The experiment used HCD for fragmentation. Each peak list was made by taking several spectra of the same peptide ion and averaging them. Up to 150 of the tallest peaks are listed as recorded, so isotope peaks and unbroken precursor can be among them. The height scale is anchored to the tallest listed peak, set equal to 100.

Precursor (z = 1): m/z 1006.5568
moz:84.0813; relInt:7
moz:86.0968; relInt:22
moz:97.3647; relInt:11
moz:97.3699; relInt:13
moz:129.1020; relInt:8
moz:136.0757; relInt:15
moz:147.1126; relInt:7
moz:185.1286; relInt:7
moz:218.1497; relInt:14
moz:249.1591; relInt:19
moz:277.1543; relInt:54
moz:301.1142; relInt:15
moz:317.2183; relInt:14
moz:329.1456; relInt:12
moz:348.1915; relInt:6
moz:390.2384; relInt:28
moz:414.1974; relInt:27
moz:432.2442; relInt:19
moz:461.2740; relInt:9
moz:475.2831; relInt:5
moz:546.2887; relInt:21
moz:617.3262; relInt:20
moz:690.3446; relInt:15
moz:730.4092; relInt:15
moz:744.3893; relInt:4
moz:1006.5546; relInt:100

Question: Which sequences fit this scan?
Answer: {"YLLANDVAK": 0.99}

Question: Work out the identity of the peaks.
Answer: 147.1126 = y1, 218.1497 = y2, 317.2183 = y3, 432.2442 = y4, 546.2887 = y5, 617.3262 = y6, 730.4092 = y7, 277.1543 = b2, 390.2384 = b3, 461.2740 = b4, 690.3446 = b6, 129.1020 = y1-18, 249.1591 = a2, 1006.5546 = prec, 185.1286 = int LA, 301.1142 = int AND, 329.1456 = int NDV, 414.1974 = int LAND, 84.0813 = K-17 immonium, 86.0968 = L/I immonium, 136.0757 = Y immonium

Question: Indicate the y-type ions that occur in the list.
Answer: y1, y2, y3, y4, y5, y6 and y7.

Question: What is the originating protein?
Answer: Aminomethyltransferase (gcvT, P27248), residues 68 to 76.

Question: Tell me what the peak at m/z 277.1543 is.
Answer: The m/z 277.1543 peak is b2, meaning the first 2 residues (YL), charge 1+.

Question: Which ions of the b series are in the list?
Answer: b2, b3, b4 and b6.